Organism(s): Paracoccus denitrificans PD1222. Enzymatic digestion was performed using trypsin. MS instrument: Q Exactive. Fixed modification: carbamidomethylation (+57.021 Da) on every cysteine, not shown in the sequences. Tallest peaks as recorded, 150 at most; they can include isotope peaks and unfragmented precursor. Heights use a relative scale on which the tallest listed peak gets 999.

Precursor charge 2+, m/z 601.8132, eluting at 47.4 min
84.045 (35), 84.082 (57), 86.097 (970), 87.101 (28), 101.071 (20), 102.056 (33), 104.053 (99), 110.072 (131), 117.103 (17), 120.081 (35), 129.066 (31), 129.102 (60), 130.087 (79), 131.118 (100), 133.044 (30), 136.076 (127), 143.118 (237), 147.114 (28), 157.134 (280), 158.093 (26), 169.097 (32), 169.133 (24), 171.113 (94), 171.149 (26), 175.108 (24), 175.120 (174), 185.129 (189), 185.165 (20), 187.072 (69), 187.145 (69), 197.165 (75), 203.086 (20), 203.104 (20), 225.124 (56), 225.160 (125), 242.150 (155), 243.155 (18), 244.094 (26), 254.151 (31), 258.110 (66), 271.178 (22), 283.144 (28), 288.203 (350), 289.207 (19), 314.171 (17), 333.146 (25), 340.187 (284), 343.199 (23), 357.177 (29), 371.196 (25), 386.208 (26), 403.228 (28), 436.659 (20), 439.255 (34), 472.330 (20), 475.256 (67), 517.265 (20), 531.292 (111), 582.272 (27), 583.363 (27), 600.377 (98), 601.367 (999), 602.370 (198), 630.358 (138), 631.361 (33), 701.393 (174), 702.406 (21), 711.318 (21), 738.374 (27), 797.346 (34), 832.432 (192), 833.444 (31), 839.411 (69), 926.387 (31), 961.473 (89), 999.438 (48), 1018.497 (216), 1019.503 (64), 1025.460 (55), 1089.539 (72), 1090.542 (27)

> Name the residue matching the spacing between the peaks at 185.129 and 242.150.
Difference 57.021, in line with glycine (G) (residue mass 57.021).

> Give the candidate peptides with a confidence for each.
LAGEMAVQDIR (firm, 99%)

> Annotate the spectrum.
[(86.097, "immonium L/I"), (288.203, "y2"), (157.134, "a2"), (143.118, "int. AV-CO"), (1018.497, "y9"), (832.432, "y7"), (185.129, "b2"), (175.120, "y1"), (701.393, "y6"), (242.150, "b3"), (630.358, "y5"), (531.292, "y4"), (104.053, "immonium M"), (171.113, "int. AV"), (961.473, "y8"), (1089.539, "y10"), (187.072, "int. GE"), (258.110, "int. AGE"), (1019.503, "y9 13C"), (84.045, "immonium E-H2O"), (631.361, "y5 13C"), (102.056, "immonium E"), (129.066, "int. AG"), (357.177, "int. QDI"), (87.101, "immonium L/I 13C"), (403.228, "y3"), (1090.542, "y10 13C"), (386.208, "y3-NH3"), (244.094, "int. QD"), (158.093, "y1-NH3"), (371.196, "b4"), (343.199, "a4"), (271.178, "y2-NH3"), (101.071, "immonium Q"), (203.086, "int. MA"), (289.207, "y2 13C"), (243.155, "b3 13C")]